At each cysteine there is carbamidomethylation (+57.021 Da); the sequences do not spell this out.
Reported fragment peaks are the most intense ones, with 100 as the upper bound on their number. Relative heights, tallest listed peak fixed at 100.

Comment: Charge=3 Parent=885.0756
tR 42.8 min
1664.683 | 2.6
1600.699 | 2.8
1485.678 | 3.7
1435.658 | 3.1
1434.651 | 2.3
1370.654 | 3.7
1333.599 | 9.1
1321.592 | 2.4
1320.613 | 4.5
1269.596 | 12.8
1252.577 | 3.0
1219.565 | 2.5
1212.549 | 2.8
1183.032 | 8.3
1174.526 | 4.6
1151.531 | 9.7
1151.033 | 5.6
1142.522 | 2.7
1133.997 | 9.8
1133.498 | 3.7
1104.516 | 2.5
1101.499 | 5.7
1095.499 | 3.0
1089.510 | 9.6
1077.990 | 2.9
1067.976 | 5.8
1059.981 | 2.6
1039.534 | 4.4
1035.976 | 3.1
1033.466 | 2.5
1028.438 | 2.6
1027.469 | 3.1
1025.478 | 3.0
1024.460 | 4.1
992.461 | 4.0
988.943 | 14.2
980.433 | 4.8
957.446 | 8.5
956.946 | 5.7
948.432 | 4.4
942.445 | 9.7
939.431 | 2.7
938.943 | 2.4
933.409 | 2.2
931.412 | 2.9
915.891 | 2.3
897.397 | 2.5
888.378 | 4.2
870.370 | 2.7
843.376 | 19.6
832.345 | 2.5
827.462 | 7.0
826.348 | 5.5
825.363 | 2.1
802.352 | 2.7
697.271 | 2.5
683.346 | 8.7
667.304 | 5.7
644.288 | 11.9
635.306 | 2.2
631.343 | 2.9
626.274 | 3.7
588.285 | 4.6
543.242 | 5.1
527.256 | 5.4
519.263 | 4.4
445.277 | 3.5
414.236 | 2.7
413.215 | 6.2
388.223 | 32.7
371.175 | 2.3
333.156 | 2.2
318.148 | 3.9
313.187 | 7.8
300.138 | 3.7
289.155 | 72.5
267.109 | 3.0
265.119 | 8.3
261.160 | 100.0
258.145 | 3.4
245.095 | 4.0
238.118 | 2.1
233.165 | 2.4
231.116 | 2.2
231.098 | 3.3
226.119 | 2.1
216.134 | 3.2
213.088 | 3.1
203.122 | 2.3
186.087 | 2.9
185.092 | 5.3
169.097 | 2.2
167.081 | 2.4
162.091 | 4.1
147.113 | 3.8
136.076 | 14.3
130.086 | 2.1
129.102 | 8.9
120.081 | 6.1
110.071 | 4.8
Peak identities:
y1 +K: 147.113
y3 +HE: 413.215
y4 +N: 527.256
y6 +GV: 683.346
y7 +C: 843.376
y8 +V: 942.445
y9 +F: 1089.510
y11 +PM[+15.9949]: 1333.599
y11^2+: 667.304
y12 +T: 1434.651
y17^2+: 988.943
y18^2+ +A: 1024.460
y19^2+ +S: 1067.976
y20^2+ +M: 1133.498
y21^2+ +V: 1183.032
b2 +[+26.0157]-YV: 289.155
b3 +V: 388.223
b4 +M: 519.263
b11: 1219.565
b12 +T: 1320.613
y1-H2O: 129.102
y1-NH3: 130.086
y2-H2O: 258.145
y7-H2O: 825.363
y7-NH3: 826.348
y11-CH4SO: 1269.596
y11-CH4SO^2+: 635.306
y12-CH4SO: 1370.654
y13-CH4SO: 1485.678
y14-CH4SO: 1600.699
y16-H2O^2+: 931.412
y17-CH4SO^2+: 956.946
y17-NH3^2+: 980.433
y18-CH4SO^2+: 992.461
y19-CH4SO^2+: 1035.976
y20-CH4SO^2+: 1101.499
y21-CH4SO^2+: 1151.033
y21-NH3^2+: 1174.526
b5-H2O: 588.285
a1: 162.091
a2: 261.160
int. PS-H2O: 167.081
int. AP: 169.097
int. PS: 185.092
int. VM-CO: 203.122
int. SK: 216.134
int. VM: 231.116
int. PM[+15.9949]: 245.095
int. HE: 267.109
int. VMS-H2O: 300.138
int. PSK: 313.187
int. VMS: 318.148
int. PSKDD: 543.242
int. PSKDDT: 644.288
immonium H: 110.071
immonium F: 120.081
immonium Y: 136.076
y17-CH4SO^2+ isotope: 957.446
y20^2+ isotope: 1133.997
y21-CH4SO^2+ isotope: 1151.531
y12 isotope: 1435.658
Shortlist:
#1 [+26.0157]-YVVMSAPSKDDTPM[+15.9949]FVCGVNHEK - high, 85%
Mods: an acetaldehyde adduct on the N-terminus and oxidation on M14 | Theoretical neutral mass: 2652.2022 Da | Error: +1.0 ppm | Bonds covered: 14 of 22 | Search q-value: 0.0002 | Observed mass: 2652.205 Da | Order not shown by the fragments: Y1-V2, P7-D11, P13-M14, G18-V19, H21-E22

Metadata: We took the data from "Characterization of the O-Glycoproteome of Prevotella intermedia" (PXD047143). The sample is from Prevotella intermedia ATCC 25611 = DSM 20706. Conditions of this sample: strain: ATCC 25611. Protease used: trypsin. The experiment used Orbitrap Fusion Lumos as its mass spectrometer.